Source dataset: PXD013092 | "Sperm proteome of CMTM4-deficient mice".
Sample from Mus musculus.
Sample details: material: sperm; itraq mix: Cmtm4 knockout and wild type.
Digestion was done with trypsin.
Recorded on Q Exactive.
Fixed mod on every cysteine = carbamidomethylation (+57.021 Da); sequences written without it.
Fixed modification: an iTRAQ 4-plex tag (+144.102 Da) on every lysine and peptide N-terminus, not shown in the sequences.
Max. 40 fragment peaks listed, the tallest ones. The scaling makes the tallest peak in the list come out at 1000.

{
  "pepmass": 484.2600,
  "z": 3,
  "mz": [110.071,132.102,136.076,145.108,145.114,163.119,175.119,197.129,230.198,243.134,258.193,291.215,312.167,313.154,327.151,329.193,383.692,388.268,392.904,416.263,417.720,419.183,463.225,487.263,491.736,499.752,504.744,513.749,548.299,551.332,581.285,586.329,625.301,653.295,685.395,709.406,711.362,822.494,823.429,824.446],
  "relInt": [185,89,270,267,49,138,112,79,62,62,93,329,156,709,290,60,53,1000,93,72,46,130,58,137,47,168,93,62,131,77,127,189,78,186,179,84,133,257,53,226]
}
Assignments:
mz,ion
175.119,y(1) +R
329.193,y(3) +PG
487.263,y(5) +GT
586.329,y(6) +V
685.395,y(7) +V
419.183,b(2) +NC
653.295,b(4) +PH
327.151,b(4)^2
383.692,b(5)^2 +I
312.167,y(3)-NH3
625.301,a(4)
110.071,imm(H)
145.108,tag ion
Candidate: NCPHIVVGTPGR (99%)
Modified residues: only the fixed ones
Error: -3.5 ppm
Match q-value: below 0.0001
Source protein: Spliceosome RNA helicase Ddx39b (Ddx39b, Q9Z1N5)
Order taken from the database: N1-C2, P3-H4, G8-T9, P10-G11